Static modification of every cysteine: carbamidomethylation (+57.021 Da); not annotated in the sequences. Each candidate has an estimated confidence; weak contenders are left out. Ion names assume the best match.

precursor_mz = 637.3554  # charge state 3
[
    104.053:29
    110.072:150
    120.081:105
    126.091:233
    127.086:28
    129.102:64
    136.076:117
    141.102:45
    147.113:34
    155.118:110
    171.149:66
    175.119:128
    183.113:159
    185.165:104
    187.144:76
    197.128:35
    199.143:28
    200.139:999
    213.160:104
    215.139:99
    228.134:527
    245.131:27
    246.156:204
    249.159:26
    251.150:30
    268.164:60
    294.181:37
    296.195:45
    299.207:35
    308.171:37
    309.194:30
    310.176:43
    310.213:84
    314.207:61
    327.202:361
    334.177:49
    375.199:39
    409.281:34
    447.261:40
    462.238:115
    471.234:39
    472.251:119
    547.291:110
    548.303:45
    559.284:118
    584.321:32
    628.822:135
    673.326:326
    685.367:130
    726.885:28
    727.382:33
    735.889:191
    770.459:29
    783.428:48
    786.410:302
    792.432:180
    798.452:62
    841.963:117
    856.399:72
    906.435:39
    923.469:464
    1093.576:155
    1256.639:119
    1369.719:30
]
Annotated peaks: 175.119 y1, 246.156 y2, 375.199 y3, 472.251 y4, 559.284 y5, 673.326 y6, 786.410 y7, 923.469 y8, 462.238 y8(2+), 1093.576 y9, 547.291 y9(2+), 1256.639 y10, 628.822 y10(2+), 1369.719 y11, 685.367 y11(2+), 735.889 y12(2+), 792.432 y13(2+), 841.963 y14(2+), 228.134 b2, 327.202 b3, 906.435 y8-NH3, 726.885 y12-H2O(2+), 727.382 y12-NH3(2+), 783.428 y13-H2O(2+), 309.194 b3-H2O, 310.176 b3-NH3, 200.139 a2, 299.207 a3, 185.165 int. LV-CO, 187.144 int. LT-CO, 197.128 int. LT-H2O, 213.160 int. LV, 215.139 int. LT, 251.150 int. HI, 296.195 int. VLT-H2O, 308.171 int. K(+42.01)H, 314.207 int. VLT, 334.177 int. YK(+42.01), 447.261 int. LYK(+42.01), 471.234 int. YK(+42.01)H, 584.321 int. LYK(+42.01)H, 110.072 imm H, 126.091 imm K(ac)-NH3, 136.076 imm Y
Sequences that fit:
  NLVLTLYK(+42.01)HINSPEAR: 99%
Modified residues: acetylation on K8
Precursor error: +1.2 ppm
Intensity explained: 85%
Bond coverage: 14 of 15
Organism: Streptomyces coelicolor
Precursor neutral mass: 1909.044 Da

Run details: The sample comes from Streptomyces coelicolor. Experimental condition: strain: M145; material: mycelium cells; medium: TSB with 50 mM glucose; time: log phase, 2 days. Digestion of the proteins employed trypsin. These are HCD spectra acquired on Q Exactive HF-X.